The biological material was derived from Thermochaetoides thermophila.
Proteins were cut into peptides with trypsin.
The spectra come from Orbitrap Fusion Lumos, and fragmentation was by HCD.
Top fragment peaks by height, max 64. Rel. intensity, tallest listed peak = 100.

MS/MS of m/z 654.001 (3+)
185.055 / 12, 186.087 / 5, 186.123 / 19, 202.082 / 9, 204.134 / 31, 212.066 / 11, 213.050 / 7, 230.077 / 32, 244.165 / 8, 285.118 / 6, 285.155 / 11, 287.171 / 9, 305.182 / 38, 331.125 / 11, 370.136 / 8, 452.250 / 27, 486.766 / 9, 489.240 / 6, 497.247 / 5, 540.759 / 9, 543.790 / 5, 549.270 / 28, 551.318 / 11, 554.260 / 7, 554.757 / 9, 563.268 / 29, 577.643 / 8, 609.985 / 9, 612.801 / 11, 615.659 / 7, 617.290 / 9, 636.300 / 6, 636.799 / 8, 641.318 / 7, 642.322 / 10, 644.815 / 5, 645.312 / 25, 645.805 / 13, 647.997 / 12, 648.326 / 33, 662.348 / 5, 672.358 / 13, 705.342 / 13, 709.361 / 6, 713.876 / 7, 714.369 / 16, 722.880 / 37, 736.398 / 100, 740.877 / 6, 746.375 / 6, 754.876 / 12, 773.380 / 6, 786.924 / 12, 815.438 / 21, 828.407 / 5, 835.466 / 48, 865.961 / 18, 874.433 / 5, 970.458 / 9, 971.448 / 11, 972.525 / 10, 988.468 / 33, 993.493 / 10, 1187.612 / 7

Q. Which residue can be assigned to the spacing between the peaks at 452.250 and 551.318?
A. Between the peaks lies a gap of 99.068, matching valine (V), for which the residue mass is 99.068.

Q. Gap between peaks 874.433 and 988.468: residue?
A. The two peaks differ by 114.035; this matches asparagine (N), residue mass 114.043.

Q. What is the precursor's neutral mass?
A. In daltons, 1958.981, from (m/z − 1.00728) × 3.

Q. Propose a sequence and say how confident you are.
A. DNTGKTGVTNHVGQVFTGK
Chance of being right: 99%
Also possible: none

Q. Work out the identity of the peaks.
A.
- 186.087: int. GQ
- 186.123: y2-H2O+
- 202.082: a2+
- 204.134: y2+
- 212.066: b2-H2O+
- 213.050: b2-NH3+
- 230.077: b2+
- 285.155: int. VGQ
- 287.171: y3-H2O+
- 305.182: y3+
- 331.125: b3+
- 370.136: b4-H2O+
- 452.250: y4+
- 486.766: y9++
- 543.790: y10++
- 551.318: y5+
- 554.260: b11-H2O++
- 554.757: b11-NH3++
- 563.268: b11++
- 577.643: y17+++
- 612.801: b12++
- 615.659: y18+++
- 617.290: b6+
- 641.318: b13++
- 647.997: p-H2O+++
- 648.326: p-NH3+++
- 662.348: y6-NH3+
- 672.358: y13++
- 705.342: b14++
- 713.876: y14-H2O++
- 714.369: y14-NH3++
- 722.880: y14++
- 736.398: y7+
- 754.876: b15++
- 773.380: b8+
- 786.924: y15++
- 815.438: y16++
- 828.407: b16++
- 835.466: y8+
- 865.961: y17++
- 874.433: b9+
- 970.458: b10-H2O+
- 971.448: b10-NH3+
- 972.525: y9+
- 988.468: b10+
- 1187.612: y11+